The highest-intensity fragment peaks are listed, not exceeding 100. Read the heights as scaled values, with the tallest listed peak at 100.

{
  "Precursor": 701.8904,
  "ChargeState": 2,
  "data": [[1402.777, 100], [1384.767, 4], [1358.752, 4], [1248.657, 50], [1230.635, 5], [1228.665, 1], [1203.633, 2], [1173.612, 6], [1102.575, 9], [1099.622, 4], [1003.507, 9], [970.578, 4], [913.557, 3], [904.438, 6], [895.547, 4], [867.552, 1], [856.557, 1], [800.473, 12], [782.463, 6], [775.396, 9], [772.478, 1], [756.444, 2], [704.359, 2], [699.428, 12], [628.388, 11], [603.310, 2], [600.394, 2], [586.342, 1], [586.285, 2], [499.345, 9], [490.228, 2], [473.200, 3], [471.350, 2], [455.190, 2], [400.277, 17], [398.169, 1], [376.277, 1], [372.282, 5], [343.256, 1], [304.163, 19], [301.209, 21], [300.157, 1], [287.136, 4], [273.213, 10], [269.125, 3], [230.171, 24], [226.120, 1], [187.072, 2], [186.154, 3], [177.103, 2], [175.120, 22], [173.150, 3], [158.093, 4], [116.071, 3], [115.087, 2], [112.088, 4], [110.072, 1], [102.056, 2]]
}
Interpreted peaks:
ion	m/z
precursor	1402.777
intact tag	230.171
y1	175.120
b1	301.209
y2	304.163
b2	400.277
b5	699.428
b6	800.473
b4	628.388
a1	273.213
b3	499.345
y9	1003.507
y10	1102.575
y7	775.396
b6-H2O	782.463
y8	904.438
a2	372.282
y1-NH3	158.093
b8	970.578
y2-NH3	287.136
b7-H2O	895.547
imm. R-NH3	112.088
b9	1099.622
b7	913.557
y4-NH3	473.200
imm. E	102.056
y6	704.359
int. GE	187.072
y5	603.310
a4	600.394
y4	490.228
y5-NH3	586.285
a3	471.350
b10	1228.665
a6	772.478
int. VEA	300.157
First choice: [+229.1629]-AVVEATLGEER [99%]
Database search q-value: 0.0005; Precursor neutral mass: 1401.766 Da

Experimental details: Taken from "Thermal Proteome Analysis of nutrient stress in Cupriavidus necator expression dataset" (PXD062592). Sample: Cupriavidus necator H16. Recorded for this sample: strain: H16; material: cells. The proteins underwent trypsin digestion. Analysis was carried out on Q Exactive. Peaks come from MaxQuant's processed lists, in which most multiply charged fragments are given as 1+.